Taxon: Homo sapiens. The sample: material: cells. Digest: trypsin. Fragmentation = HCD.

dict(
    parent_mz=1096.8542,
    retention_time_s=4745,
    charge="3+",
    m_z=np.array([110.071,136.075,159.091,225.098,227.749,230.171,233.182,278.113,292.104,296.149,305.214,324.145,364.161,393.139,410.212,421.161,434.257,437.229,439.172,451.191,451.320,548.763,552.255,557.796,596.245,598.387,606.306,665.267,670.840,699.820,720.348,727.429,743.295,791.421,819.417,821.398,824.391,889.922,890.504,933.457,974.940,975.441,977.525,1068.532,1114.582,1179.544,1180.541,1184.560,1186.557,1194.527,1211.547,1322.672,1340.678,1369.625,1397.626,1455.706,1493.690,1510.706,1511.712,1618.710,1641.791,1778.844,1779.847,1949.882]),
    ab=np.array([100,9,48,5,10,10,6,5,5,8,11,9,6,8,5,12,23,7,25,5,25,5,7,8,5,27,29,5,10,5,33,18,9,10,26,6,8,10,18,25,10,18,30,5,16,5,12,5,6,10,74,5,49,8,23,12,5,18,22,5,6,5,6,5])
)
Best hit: (+304.21)-EGDNVNYDWIHWDPEHSYEFK(+304.21) (prob. 0.99)
PTMs: a TMTpro tag on the N-terminus and a TMTpro tag on K21; Elemental formula: C139[13C]14H208N32[15N]4O45; Theoretical neutral mass: 3287.5445 Da; Bond coverage: 16 of 20; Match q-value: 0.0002; Protein match: 1,4-alpha-glucan-branching enzyme (GBE1, Q04446); Position in protein: 167-187; Protein's organism: Homo sapiens; Observed mass: 3287.541 Da
Labelled peaks:
- 451.32: y1 +K(+304.21)
- 598.39: y2 +F
- 727.43: y3 +E
- 977.53: y5 +SY
- 1114.58: y6 +H
- 557.80: y6²⁺
- 1340.68: y8 +PE
- 670.84: y8²⁺
- 1455.71: y9 +D
- 1641.79: y10 +W
- 821.40: y10²⁺
- 1778.84: y11 +H
- 889.92: y11²⁺
- 434.26: b1 +(+304.21)-E
- 606.31: b3 +GD
- 720.35: b4 +N
- 819.42: b5 +V
- 933.46: b6 +N
- 1211.55: b8 +YD
- 1397.63: b9 +W
- 1510.71: b10 +I
- 824.39: b11²⁺ +H
- 974.94: b13²⁺ +WD
- 1322.67: y8-H2O
- 1194.53: b8-NH3
- 1493.69: b10-NH3
- 791.42: a5
- 1369.63: a9
- 225.10: int HS
- 278.11: int NY
- 296.15: int HW-CO
- 324.15: int HW
- 364.16: int PEH
- 393.14: int NYD
- 437.23: int WIH
- 439.17: int HWD
- 451.19: int PEHS
- 552.26: int DWIH
- 743.30: int PEHSYE
- 110.07: imm H
- 136.08: imm Y
- 159.09: imm W
- 305.21: cleaved tag
- 975.44: b13²⁺ 13C
- 1511.71: b10 13C
- 1779.85: y11 13C